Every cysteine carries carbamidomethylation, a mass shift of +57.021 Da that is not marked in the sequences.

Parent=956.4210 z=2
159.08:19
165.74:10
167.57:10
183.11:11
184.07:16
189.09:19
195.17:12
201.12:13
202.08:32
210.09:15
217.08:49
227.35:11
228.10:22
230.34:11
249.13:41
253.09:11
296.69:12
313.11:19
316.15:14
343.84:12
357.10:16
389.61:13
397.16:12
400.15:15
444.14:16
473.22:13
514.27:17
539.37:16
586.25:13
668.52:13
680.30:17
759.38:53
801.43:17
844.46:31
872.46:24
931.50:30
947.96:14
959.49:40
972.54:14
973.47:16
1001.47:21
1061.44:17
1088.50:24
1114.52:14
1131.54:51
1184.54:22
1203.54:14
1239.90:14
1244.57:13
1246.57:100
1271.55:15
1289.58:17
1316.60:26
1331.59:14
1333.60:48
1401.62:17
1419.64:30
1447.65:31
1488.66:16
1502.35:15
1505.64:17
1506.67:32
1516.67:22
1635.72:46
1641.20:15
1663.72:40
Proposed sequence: GTSSGNVRISGDDSNSEVM (99%)
Modifications: none; Molecular formula: C73H122N24O34S; Theoretical neutral mass: 1910.8276 Da; Precursor error: -0.1 ppm; Bond coverage: 9 of 18; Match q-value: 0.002; Measured neutral mass: 1910.827 Da
Explained peaks:
159.08	b_2
228.10	b_3-H2O
249.13	y_2
316.15	SEV internal
759.38	b_8
844.46	a_9
872.46	b_9
931.50	a_10
959.49	b_10
1114.52	b_12-NH3
1131.54	b_12
1246.57	b_13
1333.60	b_14
1447.65	b_15
1516.67	b_16-H2O
1635.72	a_17
1663.72	b_17

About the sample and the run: Organism(s): Caenorhabditis elegans. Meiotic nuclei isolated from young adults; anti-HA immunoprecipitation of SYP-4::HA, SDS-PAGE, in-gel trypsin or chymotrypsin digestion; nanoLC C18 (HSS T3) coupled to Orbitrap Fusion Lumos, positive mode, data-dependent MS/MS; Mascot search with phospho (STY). Sample details: strain: syp-4::ha(ie29); gfp::cosa-1(meIs8); genotype: HA-tagged SYP-4, GFP-tagged COSA-1; material: meiotic nuclei from germline; time: young adult (48 hours after L1); medium: peptone-enriched nematode growth medium with E. coli OP50; treatment: bait: anti-HA antibody (SYP-4::HA); extract: anti-HA immunoprecipitation, in-gel digestion. The digestion used chymotrypsin.